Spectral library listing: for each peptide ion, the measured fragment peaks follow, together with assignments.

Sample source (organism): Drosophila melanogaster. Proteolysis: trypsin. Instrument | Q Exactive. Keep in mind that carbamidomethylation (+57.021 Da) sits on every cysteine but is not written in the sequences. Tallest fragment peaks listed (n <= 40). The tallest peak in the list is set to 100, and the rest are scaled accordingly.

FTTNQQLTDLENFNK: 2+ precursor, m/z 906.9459
129.103 52 y1-H2O
136.076 27
147.113 15 y1
159.112 24
175.119 29
178.053 43
185.128 40
210.025 74
216.098 31
221.128 25 a2
249.121 15 b2
261.155 24 y2
309.056 28
332.158 21 b3-H2O
398.239 24
430.199 28
491.244 14
493.250 24
522.268 48 y4
651.312 38 y5
663.286 14
680.268 23
764.394 39 y6
793.370 26
879.421 55 y7
920.419 94
930.406 28
980.466 100 y8
1006.572 25
1045.548 35
1058.469 40
1093.552 84 y9
1129.497 41
1149.522 14
1204.587 34 y10-NH3
1221.623 45 y10
1315.578 65
1332.636 25 y11-NH3
1334.735 55
1349.677 30 y11
Conf.: almost certain, 99%

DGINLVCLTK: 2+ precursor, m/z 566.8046
84.045 5
84.081 13 imm(K-NH3)
85.011 7
86.097 100 imm(L/I)
87.055 3 imm(N)
88.040 5 a1
92.016 8
102.055 4
110.071 7
120.080 11
129.102 22 y1-H2O
130.086 7 y1-NH3
136.075 10
143.118 5
147.113 14 y1
159.112 13
173.055 4 b2
175.119 5
176.021 3
178.053 14
187.042 5
187.108 12
193.097 5
200.140 5 int. IN-CO
210.025 18
228.133 7 int. IN
240.134 5
248.160 10 y2
258.144 5 a3
286.139 6 b3
355.163 4
361.241 6 y3
521.274 17 y4
577.295 4
620.343 28 y5
678.345 2
733.428 11 y6
830.439 5 y7-NH3
847.468 35 y7
912.443 2
Conf.: almost certain, 99%

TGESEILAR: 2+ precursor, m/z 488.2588
70.066 25
72.081 79
74.061 72 a1
84.045 25 imm(E-H2O)
84.081 83
86.097 100 imm(L/I)
101.071 28
102.055 52 imm(E)
120.081 39
129.066 22
129.102 84
130.086 23
131.081 27 a2
136.076 15
147.113 37
159.077 78 b2
175.119 41 y1
187.071 15 int. GE
187.144 62
199.071 15 int. ES-H2O
201.124 27
210.025 40
215.138 18
217.082 13 int. ES
237.124 13
246.156 20 y2
272.171 21
288.118 21 b3
303.177 20
359.239 37 y3
472.324 41 y4
531.289 13
601.369 21 y5
630.284 13
688.399 75 y6
718.402 15
747.393 13
760.410 13
817.443 18 y7
874.459 21 y8
Conf.: almost certain, 99%

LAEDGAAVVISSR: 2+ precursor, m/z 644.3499
92.017 7
101.071 9
102.055 12 imm(E)
129.102 31
136.076 9
147.113 12
157.133 64 a2
175.119 19 y1
178.053 23
185.128 84 b2
201.087 12 int. AE
210.025 64
244.093 12 int. DGA
245.078 8 int. ED
288.202 10
314.171 12 b3
315.131 9 int. DGAA
316.114 12 int. AED
349.183 32 y3
355.125 13
373.136 8 int. AEDG
376.702 12
426.161 14
429.196 15 b4
444.173 9
462.267 37 y4
513.274 14
561.335 89 y5
660.404 75 y6
714.449 9
731.440 100 y7
802.476 31 y8
859.499 72 y9
928.495 8
974.524 82 y10
1025.539 9
1085.560 14 y11-H2O
1086.550 9 y11-NH3
1103.568 74 y11
1174.606 25 y12
Conf.: almost certain, 99%

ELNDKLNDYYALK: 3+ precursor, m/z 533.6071
120.081 23
129.066 10
129.102 59 y1-H2O
130.086 28 y1-NH3
133.086 20
136.076 68 imm(Y)
143.118 10
144.065 14
147.113 49 y1
178.053 17
187.144 100
189.087 16
197.128 74
210.025 20
215.139 66 a2
225.123 12 b2-H2O
226.118 10
239.095 16
260.196 27 y2
272.160 22
331.233 29 y3
371.191 12
416.210 12
494.297 39 y4
527.567 11
564.309 10 y9^2
593.340 11
633.307 19
633.810 26
657.360 19 y5
678.842 20 y11^2
682.424 37
690.822 27
691.323 36
706.422 13
772.387 16 y6
852.529 92
886.429 25 y7
924.444 13 b8-H2O
999.513 23 y8
Conf.: almost certain, 99%

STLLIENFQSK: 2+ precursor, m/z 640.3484
92.017 10
102.055 9 imm(E)
116.071 10
120.081 20 imm(F)
129.102 54 y1-H2O
130.086 13 y1-NH3
136.075 31
147.112 19 y1
159.112 18
161.092 16 a2
171.075 14 b2-H2O
175.119 21
178.053 28
187.144 9 int. TL-CO
189.086 26 b2
199.180 25 int. LL-CO
201.123 20
210.025 47
215.138 14 int. TL
217.136 13
224.104 14
227.175 16 int. LL
234.145 11 y2
240.135 9
245.129 9
284.160 89 b3-H2O
302.170 40 b3
415.254 22 b4
509.269 11 y4
558.323 11
598.366 25
613.329 12
622.319 85
623.312 24 y5
734.344 10 y6-H2O
752.354 64 y6
848.412 10 y7-NH3
865.440 100 y7
978.523 48 y8
1091.606 16 y9
Conf.: almost certain, 99%